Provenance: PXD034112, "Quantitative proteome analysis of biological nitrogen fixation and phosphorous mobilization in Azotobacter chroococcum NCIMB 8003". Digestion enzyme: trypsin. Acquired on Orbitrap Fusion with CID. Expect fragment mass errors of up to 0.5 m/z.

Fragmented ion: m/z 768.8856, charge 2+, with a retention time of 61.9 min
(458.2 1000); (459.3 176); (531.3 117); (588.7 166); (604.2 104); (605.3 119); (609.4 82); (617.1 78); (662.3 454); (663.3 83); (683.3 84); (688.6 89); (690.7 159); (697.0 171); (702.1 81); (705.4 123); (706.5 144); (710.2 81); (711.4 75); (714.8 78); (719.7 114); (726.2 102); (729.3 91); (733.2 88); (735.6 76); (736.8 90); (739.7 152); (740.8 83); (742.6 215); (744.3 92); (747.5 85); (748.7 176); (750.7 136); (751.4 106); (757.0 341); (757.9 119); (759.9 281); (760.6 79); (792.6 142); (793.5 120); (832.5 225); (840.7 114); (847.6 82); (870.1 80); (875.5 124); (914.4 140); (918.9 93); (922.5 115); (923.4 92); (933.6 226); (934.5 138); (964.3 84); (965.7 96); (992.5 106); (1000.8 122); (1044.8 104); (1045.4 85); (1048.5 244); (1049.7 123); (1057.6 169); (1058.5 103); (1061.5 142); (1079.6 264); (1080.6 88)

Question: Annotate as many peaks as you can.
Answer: y4 (458.2); y5 (605.3); y6 (662.3); y8 (832.5); y9 (933.6); y10 (1048.5); b7 (705.4); b9 (875.5); b11 (1079.6); precursor-H2O 2+ (759.9); y4 13C (459.3); y6 13C (663.3); y9 13C (934.5); y10 13C (1049.7); b11 13C (1080.6)

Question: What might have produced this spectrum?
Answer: VGFGQDTGLGFPGER
Assignment confidence: secure, 99%